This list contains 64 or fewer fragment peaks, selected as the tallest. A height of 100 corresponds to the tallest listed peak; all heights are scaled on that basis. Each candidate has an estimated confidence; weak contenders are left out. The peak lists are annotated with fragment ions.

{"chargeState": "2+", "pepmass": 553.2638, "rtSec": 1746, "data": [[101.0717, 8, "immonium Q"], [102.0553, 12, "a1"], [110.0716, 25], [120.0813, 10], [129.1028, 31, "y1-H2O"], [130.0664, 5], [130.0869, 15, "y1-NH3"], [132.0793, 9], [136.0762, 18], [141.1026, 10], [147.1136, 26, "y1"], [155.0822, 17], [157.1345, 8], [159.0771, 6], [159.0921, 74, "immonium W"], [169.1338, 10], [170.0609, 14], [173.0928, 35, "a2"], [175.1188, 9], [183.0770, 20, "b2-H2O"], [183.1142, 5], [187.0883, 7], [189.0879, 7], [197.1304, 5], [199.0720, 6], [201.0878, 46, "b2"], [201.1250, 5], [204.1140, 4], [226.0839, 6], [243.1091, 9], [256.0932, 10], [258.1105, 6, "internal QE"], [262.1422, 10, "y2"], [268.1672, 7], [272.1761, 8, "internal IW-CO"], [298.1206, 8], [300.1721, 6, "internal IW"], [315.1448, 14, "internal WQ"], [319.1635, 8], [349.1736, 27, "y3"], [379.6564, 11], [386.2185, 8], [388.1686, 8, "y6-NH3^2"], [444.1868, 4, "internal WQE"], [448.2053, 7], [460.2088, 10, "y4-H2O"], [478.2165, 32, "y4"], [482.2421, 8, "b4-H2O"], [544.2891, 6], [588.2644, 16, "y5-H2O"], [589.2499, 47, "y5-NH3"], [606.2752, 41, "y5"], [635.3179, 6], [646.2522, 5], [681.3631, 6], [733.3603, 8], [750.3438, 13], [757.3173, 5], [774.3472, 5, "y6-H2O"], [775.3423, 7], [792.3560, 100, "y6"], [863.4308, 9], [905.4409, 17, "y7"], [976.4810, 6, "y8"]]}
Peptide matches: {"EAIWQESDK": 0.99}
Molecular formula: C48H72N12O18
Monoisotopic mass: 1104.5088 Da
Mass error: +3.9 ppm
Share of listed intensity explained: 66%
Bond coverage: 8 of 8
Protein's organism: Saccharomyces cerevisiae
Stretches of unproven order: none

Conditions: The sample comes from Saccharomyces cerevisiae. Conditions of this sample: material: mitochondria; genotype: fmp40 deletion; method: Orbitrap Exploris 480, DDA positive mode. The protease used was trypsin. Peptides were fragmented with HCD.